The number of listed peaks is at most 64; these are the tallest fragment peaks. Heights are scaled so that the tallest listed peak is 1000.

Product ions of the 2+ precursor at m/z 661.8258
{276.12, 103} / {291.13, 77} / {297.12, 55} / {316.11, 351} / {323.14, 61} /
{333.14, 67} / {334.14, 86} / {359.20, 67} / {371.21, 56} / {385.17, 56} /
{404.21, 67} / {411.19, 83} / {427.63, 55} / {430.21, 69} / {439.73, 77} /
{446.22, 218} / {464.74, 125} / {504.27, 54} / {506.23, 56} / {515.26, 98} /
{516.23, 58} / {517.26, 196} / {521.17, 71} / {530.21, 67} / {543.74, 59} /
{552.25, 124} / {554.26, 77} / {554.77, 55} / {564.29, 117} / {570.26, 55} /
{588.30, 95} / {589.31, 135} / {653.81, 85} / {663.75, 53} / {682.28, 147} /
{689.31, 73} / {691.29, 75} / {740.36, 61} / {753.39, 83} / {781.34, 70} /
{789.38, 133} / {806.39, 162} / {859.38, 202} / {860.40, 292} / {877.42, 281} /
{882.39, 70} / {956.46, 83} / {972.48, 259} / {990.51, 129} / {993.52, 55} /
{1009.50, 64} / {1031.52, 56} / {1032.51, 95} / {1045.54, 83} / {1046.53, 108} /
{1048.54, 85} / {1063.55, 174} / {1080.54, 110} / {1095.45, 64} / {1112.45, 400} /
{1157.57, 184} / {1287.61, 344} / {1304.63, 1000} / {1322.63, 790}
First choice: QNAQQHVALGQE (99%)
Mods: none
Chemical formula: C54H87N19O20
Calculated mass: 1321.6375 Da
Mass error: -0.3 ppm
Bonds covered: 8 of 11
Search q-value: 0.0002
Source protein: Parvulin-like PPIase (CCNA_01971, A0A0H3C975)
Residues: 538-549
Neutral mass: 1321.637 Da
Order not shown by the fragments: Q1-N2, H6-V7
Fragment assignments:
{276.12, 103} (y2) / {291.13, 77} (none) / {297.12, 55} (b3-NH3) / {316.11, 351} (y3-NH3) / {323.14, 61} (none) /
{333.14, 67} (y3) / {334.14, 86} (none) / {359.20, 67} (none) / {371.21, 56} (none) / {385.17, 56} (none) /
{404.21, 67} (none) / {411.19, 83} (none) / {427.63, 55} (none) / {430.21, 69} (b8-H2O++) / {439.73, 77} (none) /
{446.22, 218} (y4) / {464.74, 125} (none) / {504.27, 54} (none) / {506.23, 56} (none) / {515.26, 98} (b10-H2O++) /
{516.23, 58} (none) / {517.26, 196} (y5) / {521.17, 71} (none) / {530.21, 67} (none) / {543.74, 59} (none) /
{552.25, 124} (b5-H2O) / {554.26, 77} (none) / {554.77, 55} (none) / {564.29, 117} (none) / {570.26, 55} (b5) /
{588.30, 95} (b11++) / {589.31, 135} (none) / {653.81, 85} (none) / {663.75, 53} (none) / {682.28, 147} (none) /
{689.31, 73} (b6-H2O) / {691.29, 75} (none) / {740.36, 61} (none) / {753.39, 83} (y7) / {781.34, 70} (none) /
{789.38, 133} (none) / {806.39, 162} (b7) / {859.38, 202} (none) / {860.40, 292} (b8-NH3) / {877.42, 281} (b8) /
{882.39, 70} (none) / {956.46, 83} (none) / {972.48, 259} (none) / {990.51, 129} (b9) / {993.52, 55} (none) /
{1009.50, 64} (y9) / {1031.52, 56} (none) / {1032.51, 95} (none) / {1045.54, 83} (none) / {1046.53, 108} (none) /
{1048.54, 85} (none) / {1063.55, 174} (none) / {1080.54, 110} (y10) / {1095.45, 64} (none) / {1112.45, 400} (none) /
{1157.57, 184} (b11-H2O) / {1287.61, 344} (none) / {1304.63, 1000} (none) / {1322.63, 790} (none)

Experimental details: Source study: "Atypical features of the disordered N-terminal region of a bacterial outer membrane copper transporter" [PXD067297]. Sample organism: Caulobacter vibrioides NA1000. Sample details: strain: NA1000; medium: PYE. The protease used was trypsin. Mass spectrometer used: timsTOF Pro.